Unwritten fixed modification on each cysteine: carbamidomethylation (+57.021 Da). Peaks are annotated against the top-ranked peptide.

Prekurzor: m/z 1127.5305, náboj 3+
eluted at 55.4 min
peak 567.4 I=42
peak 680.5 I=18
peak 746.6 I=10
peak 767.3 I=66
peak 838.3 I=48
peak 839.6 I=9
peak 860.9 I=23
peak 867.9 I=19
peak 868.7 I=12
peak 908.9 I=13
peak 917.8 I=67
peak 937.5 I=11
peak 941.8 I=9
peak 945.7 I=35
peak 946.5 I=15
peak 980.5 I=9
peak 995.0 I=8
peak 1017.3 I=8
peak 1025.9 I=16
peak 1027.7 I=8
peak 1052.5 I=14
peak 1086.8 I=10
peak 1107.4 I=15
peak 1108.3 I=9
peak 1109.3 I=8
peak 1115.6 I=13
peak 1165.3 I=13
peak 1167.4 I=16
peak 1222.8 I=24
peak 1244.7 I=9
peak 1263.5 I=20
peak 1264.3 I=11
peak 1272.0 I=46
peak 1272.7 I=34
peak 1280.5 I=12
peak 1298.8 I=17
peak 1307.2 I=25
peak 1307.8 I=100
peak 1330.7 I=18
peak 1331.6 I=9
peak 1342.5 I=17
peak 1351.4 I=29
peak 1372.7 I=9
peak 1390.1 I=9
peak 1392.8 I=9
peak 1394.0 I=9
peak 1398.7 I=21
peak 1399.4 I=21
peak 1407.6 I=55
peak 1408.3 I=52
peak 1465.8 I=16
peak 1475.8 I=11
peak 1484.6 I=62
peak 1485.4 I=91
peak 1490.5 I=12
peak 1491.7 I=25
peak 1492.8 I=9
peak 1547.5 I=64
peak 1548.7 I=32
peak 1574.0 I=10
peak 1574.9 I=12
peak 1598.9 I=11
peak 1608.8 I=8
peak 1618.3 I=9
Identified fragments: 1307.8 (b25 2+), 917.8 (b18 2+), 767.3 (y6), 1547.5 (y13), 1484.6 (y27 2+), 1407.6 (b27 2+), 838.3 (y7), 1272.0 (b24 2+), 567.4 (y4), 945.7 (y16 2+), 1548.7 (y13 13C), 1351.4 (b26 2+), 1491.7 (b15), 1222.8 (b23 2+), 1398.7 (b27-H2O 2+), 867.9 (b17 2+), 680.5 (y5), 1330.7 (y11), 1298.8 (b25-H2O 2+), 1025.9 (b20 2+), 1167.4 (y10), 1107.4 (b21 2+), 1052.5 (y9), 1165.3 (b22 2+), 1490.5 (y12), 1280.5 (y22 2+), 1598.9 (y29 2+), 937.5 (y8), 746.6 (b15 2+), 1492.8 (b15 13C), 1244.7 (y21 2+), 1394.0 (b14 13C), 980.5 (b11), 1392.8 (b14), 1331.6 (y11 13C), 1608.8 (b30-H2O 2+), 995.0 (y17 2+)
Call: LADLPAGAIASHQFVNEVGCYDDVASIDW[+31.9898]SK
Confidence: very likely, 85%
Could also be: none
Modifications: dioxidation on W29
Observed mass: 3379.570 Da
Residues the ladder does not order: L1-A2, D3-L4, P5-I9, H12-F14, N16-E17, D28-K31

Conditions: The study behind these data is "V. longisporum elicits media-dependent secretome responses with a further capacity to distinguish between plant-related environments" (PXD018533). Sample origin: Verticillium longisporum. Sample details: strain: Vl43; material: culture supernatant (exoproteome); medium: simulated xylem medium; time: 4 days in test medium after 4 days pre-culture. Cleavage enzyme: trypsin. Instrument used: LTQ Orbitrap Velos. Fragmentation used: CID. The fragment scans are low resolution (about ±0.5 m/z).